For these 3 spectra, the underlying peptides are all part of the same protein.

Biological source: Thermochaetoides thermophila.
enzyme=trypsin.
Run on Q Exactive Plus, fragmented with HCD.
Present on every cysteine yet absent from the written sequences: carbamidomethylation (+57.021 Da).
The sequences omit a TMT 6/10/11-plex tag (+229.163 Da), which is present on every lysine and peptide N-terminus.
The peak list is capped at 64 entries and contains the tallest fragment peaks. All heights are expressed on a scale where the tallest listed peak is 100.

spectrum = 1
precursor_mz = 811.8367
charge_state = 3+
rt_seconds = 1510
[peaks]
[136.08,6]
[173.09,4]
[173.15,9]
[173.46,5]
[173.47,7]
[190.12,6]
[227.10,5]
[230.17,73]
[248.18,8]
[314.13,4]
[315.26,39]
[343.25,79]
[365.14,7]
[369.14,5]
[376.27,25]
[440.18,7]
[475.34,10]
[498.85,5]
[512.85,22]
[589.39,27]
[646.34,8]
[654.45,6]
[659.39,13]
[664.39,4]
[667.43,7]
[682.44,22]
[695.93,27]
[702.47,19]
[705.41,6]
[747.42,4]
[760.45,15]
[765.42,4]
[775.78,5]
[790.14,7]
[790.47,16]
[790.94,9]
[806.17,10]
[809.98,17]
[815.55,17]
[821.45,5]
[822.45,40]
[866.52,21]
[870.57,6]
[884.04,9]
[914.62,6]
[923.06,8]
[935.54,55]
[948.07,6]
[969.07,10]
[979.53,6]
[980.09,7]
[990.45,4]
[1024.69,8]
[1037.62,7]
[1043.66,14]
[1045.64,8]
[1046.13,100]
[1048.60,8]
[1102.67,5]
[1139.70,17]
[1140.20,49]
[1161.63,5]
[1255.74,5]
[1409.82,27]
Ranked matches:
* IPVQKPGPDEVLINVK, probability 99%
Matched peaks: 230.17 intact tag; 315.26 a1; 343.25 b1; 376.27 y1; 475.34 y2; 512.85 b5^2; 589.39 y3; 667.43 b4; 682.44 internal PVQK; 695.93 b9^2; 702.47 y4; 705.41 y11^2; 760.45 b10^2; 806.17 prec-NH3^3; 809.98 b11^2; 815.55 y5; 866.52 b12^2; 884.04 y12^2; 914.62 y6; 923.06 b13^2; 948.07 y13^2; 980.09 b14^2; 1024.69 b5; 1037.62 y15-NH3^2; 1043.66 y7; 1046.13 y15^2; 1255.74 y9; 1409.82 y11

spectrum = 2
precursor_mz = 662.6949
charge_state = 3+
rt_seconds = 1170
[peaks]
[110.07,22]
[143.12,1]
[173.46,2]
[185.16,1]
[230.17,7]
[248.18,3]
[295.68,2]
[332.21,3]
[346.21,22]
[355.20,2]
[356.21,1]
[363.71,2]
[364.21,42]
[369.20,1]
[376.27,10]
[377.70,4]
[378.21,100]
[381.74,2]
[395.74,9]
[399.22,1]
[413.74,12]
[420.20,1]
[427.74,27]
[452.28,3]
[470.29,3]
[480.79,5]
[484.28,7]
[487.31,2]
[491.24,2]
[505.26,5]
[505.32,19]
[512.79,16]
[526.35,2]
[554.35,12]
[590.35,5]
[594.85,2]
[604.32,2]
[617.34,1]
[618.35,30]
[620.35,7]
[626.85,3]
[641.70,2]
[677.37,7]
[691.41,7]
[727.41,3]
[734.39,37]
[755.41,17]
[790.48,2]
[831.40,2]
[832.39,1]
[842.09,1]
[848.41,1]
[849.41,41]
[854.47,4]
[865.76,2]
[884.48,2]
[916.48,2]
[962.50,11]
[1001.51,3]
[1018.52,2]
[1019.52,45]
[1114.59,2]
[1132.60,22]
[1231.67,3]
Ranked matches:
* AM(+15.99)GLHVIGIDGGDEK, probability 99%
Matched peaks: 110.07 imm. H; 230.17 intact tag; 369.20 b5-H2O^2; 376.27 y1; 378.21 b5^2; 399.22 internal IGID; 427.74 b6^2; 484.28 b7^2; 487.31 y2-H2O; 505.26 b3; 505.32 y2; 512.79 b8^2; 554.35 b4-CH4SO; 590.35 a4; 618.35 b4; 620.35 y3; 626.85 b10^2; 677.37 y4; 691.41 b5-CH4SO; 727.41 a5; 734.39 y5; 755.41 b5; 790.48 b6-CH4SO; 831.40 y6-H2O; 832.39 y6-NH3; 849.41 y6; 854.47 b6; 962.50 y7; 1001.51 y8-H2O; 1019.52 y8; 1114.59 y9-H2O; 1132.60 y9; 1231.67 y10

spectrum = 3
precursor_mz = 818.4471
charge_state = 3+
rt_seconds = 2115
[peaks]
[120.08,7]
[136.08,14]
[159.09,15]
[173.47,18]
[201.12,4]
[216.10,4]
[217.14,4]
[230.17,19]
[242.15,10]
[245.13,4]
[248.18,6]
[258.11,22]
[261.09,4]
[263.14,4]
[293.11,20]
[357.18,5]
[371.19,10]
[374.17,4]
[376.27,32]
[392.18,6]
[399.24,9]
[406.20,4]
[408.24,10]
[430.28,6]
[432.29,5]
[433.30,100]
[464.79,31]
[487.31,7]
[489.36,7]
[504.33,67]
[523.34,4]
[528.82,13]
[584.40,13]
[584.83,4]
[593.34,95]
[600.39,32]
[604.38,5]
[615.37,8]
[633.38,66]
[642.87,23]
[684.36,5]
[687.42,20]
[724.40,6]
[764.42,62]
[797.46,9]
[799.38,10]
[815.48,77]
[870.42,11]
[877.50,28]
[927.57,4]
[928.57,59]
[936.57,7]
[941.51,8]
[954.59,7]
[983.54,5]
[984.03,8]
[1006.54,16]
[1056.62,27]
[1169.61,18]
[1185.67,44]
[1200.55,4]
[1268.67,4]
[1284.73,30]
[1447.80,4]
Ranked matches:
* TVGLSQLQEVYELMEAGK, probability 99%
Matched peaks: 136.08 imm. Y; 201.12 internal LS; 216.10 internal SQ; 217.14 internal LM-CO; 230.17 intact tag; 242.15 internal QL; 245.13 internal LM; 258.11 internal QE; 261.09 internal ME; 263.14 internal VY; 293.11 internal YE; 357.18 internal QEV; 371.19 internal LQE; 374.17 internal ELM; 376.27 y1; 392.18 internal EVY; 406.20 internal YEL; 430.28 b2; 433.30 y2; 487.31 b3; 504.33 y3; 600.39 b4; 615.37 y4-H2O; 633.38 y4; 687.42 b5; 764.42 y5; 797.46 b6-H2O; 815.48 b6; 877.50 y6; 928.57 b7; 1006.54 y7; 1056.62 b8; 1169.61 y8; 1185.67 b9; 1268.67 y9; 1284.73 b10; 1447.80 b11

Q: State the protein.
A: alcohol dehydrogenase (CTHT_0004620, G0RXX4, Chaetomium thermophilum).

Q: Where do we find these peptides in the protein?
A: IPVQKPGPDEVLINVK (27-42), AMGLHVIGIDGGDEK (196-210), TVGLSQLQEVYELMEAGK (325-342).

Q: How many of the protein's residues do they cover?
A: The covered part amounts to 49 of 353 residues (14%).